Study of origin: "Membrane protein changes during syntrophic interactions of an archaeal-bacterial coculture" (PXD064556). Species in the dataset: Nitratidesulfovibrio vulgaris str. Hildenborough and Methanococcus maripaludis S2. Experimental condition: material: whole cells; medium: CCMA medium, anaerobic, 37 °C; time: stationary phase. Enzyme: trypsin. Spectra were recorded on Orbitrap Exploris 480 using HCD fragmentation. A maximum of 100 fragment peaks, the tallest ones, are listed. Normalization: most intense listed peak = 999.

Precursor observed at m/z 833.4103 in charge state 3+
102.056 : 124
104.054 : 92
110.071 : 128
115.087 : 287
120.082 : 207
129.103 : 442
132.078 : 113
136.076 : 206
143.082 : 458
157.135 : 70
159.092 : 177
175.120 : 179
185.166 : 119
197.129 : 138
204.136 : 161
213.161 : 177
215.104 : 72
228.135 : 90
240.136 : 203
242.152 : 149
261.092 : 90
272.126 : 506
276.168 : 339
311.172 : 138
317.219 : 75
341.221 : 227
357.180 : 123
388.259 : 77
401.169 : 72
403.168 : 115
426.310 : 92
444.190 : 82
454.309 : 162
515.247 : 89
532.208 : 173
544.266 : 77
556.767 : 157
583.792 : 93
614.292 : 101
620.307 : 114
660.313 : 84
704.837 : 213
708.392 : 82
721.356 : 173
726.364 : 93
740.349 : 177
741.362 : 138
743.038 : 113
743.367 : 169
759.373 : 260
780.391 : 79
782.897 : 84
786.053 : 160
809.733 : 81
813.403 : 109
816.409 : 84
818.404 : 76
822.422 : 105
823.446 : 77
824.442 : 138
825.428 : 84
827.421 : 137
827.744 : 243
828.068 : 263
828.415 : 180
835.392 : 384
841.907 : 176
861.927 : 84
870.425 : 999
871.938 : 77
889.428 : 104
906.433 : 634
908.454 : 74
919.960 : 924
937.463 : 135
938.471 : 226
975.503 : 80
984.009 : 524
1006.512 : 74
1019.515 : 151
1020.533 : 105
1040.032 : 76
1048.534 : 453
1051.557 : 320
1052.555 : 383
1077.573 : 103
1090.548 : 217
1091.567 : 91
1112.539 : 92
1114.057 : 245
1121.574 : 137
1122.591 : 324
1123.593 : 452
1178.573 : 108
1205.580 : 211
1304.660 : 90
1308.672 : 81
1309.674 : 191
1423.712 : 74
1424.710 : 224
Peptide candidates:
#1 AAEMEKVGGWIVDAIANTTNETR and a sodium ion in place of a proton (+21.982 Da), position not fixed by the fragments, fairly high, 90%
From protein: Serine hydroxymethyltransferase (glyA, Q72CT0)
Neutral mass: 2497.209 Da
Fragment assignments:
- 175.120: y1
- 276.168: y2
- 620.307: y5
- 721.356: y6
- 835.392: y7
- 906.433: y8
- 1019.515: y9
- 1090.548: y10
- 614.292: y11++
- 813.403: y14++
- 841.907: y15++
- 870.425: y16++
- 919.960: y17++
- 984.009: y18++
- 1048.534: y19++
- 1114.057: y20++
- 743.038: y20+++
- 1178.573: y21++
- 786.053: y21+++
- 809.733: y22+++
- 143.082: b2
- 272.126: b3
- 403.168: b4
- 532.208: b5
- 660.313: b6
- 759.373: b7
- 816.409: b8
- 704.837: b13++
- 740.349: b14++
- 889.428: b17++
- 861.927: y16-NH3++
- 975.503: y18-NH3++
- 1040.032: y19-NH3++
- 1205.580: y22-NH3++
- 741.362: b7-H2O
- 115.087: a2
- 827.421: parent-H2O+++
- 827.744: parent-NH3+++
- 185.166: int(IV-CO)
- 213.161: int(IV)
- 261.092: int(EM)
- 102.056: imm(E)
- 104.054: imm(M)
- 159.092: imm(W)
- 743.367: y20+++ M+1